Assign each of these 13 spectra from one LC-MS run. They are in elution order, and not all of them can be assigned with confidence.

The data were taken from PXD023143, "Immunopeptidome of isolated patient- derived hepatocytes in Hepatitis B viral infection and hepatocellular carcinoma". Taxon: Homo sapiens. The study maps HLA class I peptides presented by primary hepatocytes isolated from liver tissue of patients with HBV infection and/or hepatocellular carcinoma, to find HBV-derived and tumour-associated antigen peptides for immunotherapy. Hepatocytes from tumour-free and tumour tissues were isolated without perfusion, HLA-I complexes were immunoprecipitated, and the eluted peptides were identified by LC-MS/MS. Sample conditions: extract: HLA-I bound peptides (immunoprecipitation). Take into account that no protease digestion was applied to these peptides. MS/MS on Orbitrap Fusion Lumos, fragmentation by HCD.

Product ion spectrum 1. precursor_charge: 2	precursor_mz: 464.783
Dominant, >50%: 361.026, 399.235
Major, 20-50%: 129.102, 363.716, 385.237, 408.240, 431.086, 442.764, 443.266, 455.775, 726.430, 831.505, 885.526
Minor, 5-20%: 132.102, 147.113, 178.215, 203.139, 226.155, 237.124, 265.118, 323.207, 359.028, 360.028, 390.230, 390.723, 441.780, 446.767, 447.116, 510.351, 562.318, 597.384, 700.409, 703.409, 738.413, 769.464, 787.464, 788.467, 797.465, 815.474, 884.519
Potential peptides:
  PKRKSEAL (confidence 90%)
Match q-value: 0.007
Order taken from the database: R3-K4
Peak identities: 132.102 [y1], 203.139 [y2], 226.155 [b2], 363.716 [b6^2+], 390.230 [b7-H2O^2+], 390.723 [b7-NH3^2+], 399.235 [b7^2+], 455.775 [precursor-H2O^2+], 510.351 [b4], 597.384 [b5], 703.409 [y6], 726.430 [b6], 769.464 [a7], 797.465 [b7], 831.505 [y7]

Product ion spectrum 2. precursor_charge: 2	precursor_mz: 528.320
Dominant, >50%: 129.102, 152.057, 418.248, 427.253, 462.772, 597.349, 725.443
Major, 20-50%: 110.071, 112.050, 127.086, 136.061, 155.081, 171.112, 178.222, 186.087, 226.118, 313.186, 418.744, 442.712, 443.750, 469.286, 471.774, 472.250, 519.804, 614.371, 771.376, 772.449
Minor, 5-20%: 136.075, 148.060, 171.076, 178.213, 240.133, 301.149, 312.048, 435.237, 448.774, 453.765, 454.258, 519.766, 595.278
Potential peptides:
  RQALQKQAL (confidence 75%)
Peak identities: 313.186 [y3-H2O], 418.248 [b7-H2O^2+], 418.744 [b7-NH3^2+], 427.253 [b7^2+], 453.765 [b8-H2O^2+], 454.258 [b8-NH3^2+], 462.772 [b8^2+], 469.286 [b4], 519.804 [precursor-NH3^2+], 597.349 [b5], 725.443 [b6]

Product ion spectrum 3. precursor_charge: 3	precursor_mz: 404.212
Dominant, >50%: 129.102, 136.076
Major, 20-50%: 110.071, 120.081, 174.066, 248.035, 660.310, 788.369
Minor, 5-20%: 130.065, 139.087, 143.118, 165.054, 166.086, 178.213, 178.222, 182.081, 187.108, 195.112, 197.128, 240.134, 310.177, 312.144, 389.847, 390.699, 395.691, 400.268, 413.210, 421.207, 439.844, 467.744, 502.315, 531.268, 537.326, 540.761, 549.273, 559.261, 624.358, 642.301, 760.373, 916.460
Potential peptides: no confident match

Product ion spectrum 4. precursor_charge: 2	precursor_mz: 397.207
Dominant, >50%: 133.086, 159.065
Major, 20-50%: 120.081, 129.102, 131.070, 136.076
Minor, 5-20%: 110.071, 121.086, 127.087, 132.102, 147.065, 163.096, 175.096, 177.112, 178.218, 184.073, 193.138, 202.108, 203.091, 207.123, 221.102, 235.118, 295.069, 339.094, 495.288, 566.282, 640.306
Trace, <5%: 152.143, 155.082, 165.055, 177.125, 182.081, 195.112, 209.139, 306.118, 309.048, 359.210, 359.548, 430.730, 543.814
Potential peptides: unidentified

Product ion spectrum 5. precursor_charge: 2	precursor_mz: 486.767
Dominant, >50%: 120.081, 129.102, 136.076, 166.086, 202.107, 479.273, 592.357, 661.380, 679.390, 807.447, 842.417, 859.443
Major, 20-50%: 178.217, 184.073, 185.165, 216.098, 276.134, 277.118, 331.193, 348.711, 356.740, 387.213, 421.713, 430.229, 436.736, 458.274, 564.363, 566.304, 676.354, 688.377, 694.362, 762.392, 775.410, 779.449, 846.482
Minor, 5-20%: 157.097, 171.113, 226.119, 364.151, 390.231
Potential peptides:
  IPRGPASQF (confidence 95%)
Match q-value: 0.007
Order taken from the database: R3-A6
Peak identities: 120.081 [imm F], 166.086 [y1], 216.098 [int. SQ], 226.119 [int. GPA], 276.134 [y2-H2O], 277.118 [y2-NH3], 331.193 [b7-H2O^2+], 364.151 [y3-NH3], 421.713 [y8-NH3^2+], 430.229 [y8^2+], 479.273 [int. PRGPA], 564.363 [a6], 566.304 [int. PRGPAS], 592.357 [b6], 661.380 [b7-H2O], 679.390 [b7], 762.392 [y7], 779.449 [a8], 807.447 [b8], 842.417 [y8-NH3], 859.443 [y8]

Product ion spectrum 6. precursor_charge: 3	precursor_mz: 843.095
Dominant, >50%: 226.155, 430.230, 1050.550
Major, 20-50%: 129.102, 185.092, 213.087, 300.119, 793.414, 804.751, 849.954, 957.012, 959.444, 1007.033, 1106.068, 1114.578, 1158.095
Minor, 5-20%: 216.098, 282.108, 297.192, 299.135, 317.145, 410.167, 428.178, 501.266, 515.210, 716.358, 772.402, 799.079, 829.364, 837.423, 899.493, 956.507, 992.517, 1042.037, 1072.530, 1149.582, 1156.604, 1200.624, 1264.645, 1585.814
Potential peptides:
  DPSQSTNVLGEAKKLNESQAPKAD (confidence 99%)
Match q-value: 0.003
Order taken from the database: G10-K13, N16-E17, S18-Q19, P21-D24
Peak identities: 185.092 [a2], 213.087 [b2], 216.098 [int. SQ], 226.155 [int. PK], 282.108 [b3-H2O], 297.192 [int. APK], 299.135 [int. QST-H2O], 300.119 [b3], 317.145 [int. QST], 410.167 [b4-H2O], 428.178 [b4], 430.230 [y4], 501.266 [y5], 515.210 [b5], 716.358 [y7], 772.402 [y22^3+], 793.414 [y15^2+], 804.751 [y23^3+], 829.364 [b8], 837.423 [precursor-NH3^3+], 849.954 [y16^2+], 899.493 [y17^2+], 956.507 [y18^2+], 957.012 [y18^2+ isotope], 959.444 [y9], 1007.033 [y19^2+], 1042.037 [y20-NH3^2+], 1050.550 [y20^2+], 1072.530 [y10], 1106.068 [y21-NH3^2+], 1114.578 [y21^2+], 1149.582 [y22-NH3^2+], 1158.095 [y22^2+], 1200.624 [y11], 1585.814 [y15]

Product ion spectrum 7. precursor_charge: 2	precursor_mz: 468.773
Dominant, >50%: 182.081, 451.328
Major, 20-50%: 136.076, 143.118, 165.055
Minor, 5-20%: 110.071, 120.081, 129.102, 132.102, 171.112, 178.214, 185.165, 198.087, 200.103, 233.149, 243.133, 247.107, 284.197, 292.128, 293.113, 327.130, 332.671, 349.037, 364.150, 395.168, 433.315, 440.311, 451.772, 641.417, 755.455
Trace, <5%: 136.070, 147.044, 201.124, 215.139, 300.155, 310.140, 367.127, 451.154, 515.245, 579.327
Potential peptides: no confident match

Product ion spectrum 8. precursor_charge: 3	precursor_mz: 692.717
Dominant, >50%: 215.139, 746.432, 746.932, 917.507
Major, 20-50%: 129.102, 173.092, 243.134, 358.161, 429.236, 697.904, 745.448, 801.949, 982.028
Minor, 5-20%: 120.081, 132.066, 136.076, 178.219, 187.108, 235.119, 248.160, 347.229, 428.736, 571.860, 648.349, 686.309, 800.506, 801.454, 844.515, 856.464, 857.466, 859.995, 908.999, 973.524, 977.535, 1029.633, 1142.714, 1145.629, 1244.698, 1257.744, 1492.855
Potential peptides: none found

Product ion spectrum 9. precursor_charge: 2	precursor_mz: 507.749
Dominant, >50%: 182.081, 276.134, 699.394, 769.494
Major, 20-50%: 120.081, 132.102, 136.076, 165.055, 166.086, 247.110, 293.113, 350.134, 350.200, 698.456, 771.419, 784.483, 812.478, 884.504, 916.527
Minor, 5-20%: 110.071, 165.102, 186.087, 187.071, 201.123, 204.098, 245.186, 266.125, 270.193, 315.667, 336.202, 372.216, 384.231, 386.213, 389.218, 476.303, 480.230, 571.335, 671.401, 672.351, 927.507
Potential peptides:
  FQITASGQY (confidence 65%)
Peak identities: 120.081 [imm F], 136.076 [imm Y], 182.081 [y1], 276.134 [b2], 293.113 [y2-NH3], 350.134 [y3-NH3], 389.218 [b3]
Another precursor seems to contribute: VM[+15.9949]APRTVLL, charge 2, m/z 508.30; its peaks: 132.102 [y1], 245.186 [y2], 247.110 [b2], 672.351 [b6], 698.456 [y6], 769.494 [y7], 771.419 [b7], 884.504 [b8], 916.527 [y8]

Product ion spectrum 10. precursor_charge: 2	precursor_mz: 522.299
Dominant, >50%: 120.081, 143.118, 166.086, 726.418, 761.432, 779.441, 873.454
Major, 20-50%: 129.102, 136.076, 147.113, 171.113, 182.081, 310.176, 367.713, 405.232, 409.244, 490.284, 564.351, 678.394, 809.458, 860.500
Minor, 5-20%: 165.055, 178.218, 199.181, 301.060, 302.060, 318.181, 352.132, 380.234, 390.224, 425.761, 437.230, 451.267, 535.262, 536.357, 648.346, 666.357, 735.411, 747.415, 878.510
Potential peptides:
  ILSHINTVF (confidence 90%)
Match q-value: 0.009
Order taken from the database: I1-H4
Peak identities: 120.081 [imm F], 166.086 [y1], 199.181 [a2], 390.224 [b7^2+], 451.267 [b4], 536.357 [a5], 564.351 [b5], 678.394 [b6], 761.432 [b7-H2O], 779.441 [b7], 860.500 [b8-H2O], 878.510 [b8]

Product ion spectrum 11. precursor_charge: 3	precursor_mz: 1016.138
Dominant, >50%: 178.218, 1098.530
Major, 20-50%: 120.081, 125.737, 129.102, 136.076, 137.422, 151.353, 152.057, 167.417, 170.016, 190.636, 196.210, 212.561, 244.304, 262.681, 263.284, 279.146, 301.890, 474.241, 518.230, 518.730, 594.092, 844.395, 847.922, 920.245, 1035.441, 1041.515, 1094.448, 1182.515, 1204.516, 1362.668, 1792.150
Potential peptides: none found

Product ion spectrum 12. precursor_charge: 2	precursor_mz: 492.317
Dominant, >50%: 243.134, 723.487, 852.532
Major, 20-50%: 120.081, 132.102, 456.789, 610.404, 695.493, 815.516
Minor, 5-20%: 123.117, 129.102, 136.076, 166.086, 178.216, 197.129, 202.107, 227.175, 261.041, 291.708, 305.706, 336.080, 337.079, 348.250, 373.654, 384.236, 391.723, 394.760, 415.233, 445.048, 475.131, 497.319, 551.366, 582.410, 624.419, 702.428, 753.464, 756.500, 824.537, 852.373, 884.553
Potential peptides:
  VQRILLEL (confidence 55%)
  LNRLILEL (confidence 40%)
The evidence is split between these peptides.
Peak identities for the first candidate: 132.102 [y1], 227.175 [int. IL], 243.134 [y2-H2O], 305.706 [b5^2+], 384.236 [b3], 497.319 [b4], 582.410 [a5], 610.404 [b5], 695.493 [a6], 723.487 [b6], 756.500 [y6], 824.537 [a7], 852.532 [b7], 884.553 [y7]

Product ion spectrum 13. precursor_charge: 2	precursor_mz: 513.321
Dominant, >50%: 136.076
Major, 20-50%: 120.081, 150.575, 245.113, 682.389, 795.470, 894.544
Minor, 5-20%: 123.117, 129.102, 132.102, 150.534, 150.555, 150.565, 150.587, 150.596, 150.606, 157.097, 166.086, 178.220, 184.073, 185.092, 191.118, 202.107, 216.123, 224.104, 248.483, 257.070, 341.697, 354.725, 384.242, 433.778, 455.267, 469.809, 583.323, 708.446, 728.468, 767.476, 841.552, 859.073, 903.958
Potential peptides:
  SPILRDLVL (confidence 95%)
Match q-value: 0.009
Order taken from the database: L4-D6
Peak identities: 132.102 [y1], 157.097 [a2], 185.092 [b2], 341.697 [b6^2+], 469.809 [y8^2+], 682.389 [b6], 708.446 [int. PILRDL], 728.468 [y6], 767.476 [a7], 795.470 [b7], 841.552 [y7], 894.544 [b8]